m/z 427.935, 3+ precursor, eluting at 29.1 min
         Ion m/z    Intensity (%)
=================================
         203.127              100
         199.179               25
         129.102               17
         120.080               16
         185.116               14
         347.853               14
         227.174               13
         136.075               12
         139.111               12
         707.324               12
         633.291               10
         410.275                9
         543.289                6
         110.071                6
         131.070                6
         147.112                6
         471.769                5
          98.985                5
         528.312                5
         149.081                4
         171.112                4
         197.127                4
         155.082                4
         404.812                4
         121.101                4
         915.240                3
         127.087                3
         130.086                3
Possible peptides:
1. LLILSAKPNNAK (prob. 0.90)
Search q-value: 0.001 | From protein: Exocyst complex component SEC3 (SEC3, P33332) | Location: 138-149 | Taxon: Saccharomyces cerevisiae | Precursor neutral mass: 1280.783 Da
Fragment assignments:
199.179  a2
129.102  y1-H2O
227.174  b2
543.289  y5
147.112  y1
471.769  y9++
528.312  y10++
130.086  y1-NH3

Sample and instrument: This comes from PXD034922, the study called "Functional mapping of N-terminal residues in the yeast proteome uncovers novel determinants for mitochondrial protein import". Material from Saccharomyces cerevisiae was analysed. Sample details: strain: BY4741; material: cells; genotype: NAT3-protein A tagged; treatment: bait Nat3p (NatB); extract: IgG affinity purification of translating ribosomes (sel-TRAP). enzyme=trypsin. Spectra were recorded on Q Exactive using HCD fragmentation.